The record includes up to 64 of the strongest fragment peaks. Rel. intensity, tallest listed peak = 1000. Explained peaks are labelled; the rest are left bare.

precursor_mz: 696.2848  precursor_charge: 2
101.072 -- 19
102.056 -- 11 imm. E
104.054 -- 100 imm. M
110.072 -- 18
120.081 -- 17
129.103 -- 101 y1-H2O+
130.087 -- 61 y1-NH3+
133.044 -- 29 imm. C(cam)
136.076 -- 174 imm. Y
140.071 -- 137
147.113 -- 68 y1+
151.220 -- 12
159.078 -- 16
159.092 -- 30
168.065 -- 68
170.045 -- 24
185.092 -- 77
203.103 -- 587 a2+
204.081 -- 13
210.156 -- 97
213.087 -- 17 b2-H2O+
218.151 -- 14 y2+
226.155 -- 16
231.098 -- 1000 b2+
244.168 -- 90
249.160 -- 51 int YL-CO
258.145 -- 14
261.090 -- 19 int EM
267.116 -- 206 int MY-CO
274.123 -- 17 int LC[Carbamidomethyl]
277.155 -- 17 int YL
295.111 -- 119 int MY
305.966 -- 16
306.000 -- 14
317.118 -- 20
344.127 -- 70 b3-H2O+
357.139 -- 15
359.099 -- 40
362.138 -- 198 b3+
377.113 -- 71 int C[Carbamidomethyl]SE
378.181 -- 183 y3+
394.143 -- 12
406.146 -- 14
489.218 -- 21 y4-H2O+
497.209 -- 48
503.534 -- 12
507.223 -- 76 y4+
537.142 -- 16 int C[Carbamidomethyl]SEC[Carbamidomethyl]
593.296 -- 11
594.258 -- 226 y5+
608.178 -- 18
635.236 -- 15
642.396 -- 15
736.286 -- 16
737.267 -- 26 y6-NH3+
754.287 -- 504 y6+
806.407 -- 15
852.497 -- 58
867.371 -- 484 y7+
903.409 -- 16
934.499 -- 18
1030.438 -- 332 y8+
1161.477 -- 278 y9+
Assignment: TEMYLC[Carbamidomethyl]SEC[Carbamidomethyl]AK
How sure: 99%
Could also be: nothing close
PTMs: carbamidomethylation on C6 and carbamidomethylation on C9 | Cleavages seen: 9 of 10 | Organism: Clostridioides difficile | Precursor neutral mass: 1390.555 Da | Stretches of unproven order: T1-E2

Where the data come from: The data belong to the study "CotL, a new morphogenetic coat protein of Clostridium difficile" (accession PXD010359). The sample was taken from Clostridioides difficile 630. The sample: strain: 630; material: spores; extract: total spore proteins, urea 8 M. The proteins had been digested by trypsin. How were the spectra acquired? On Q Exactive HF, using HCD.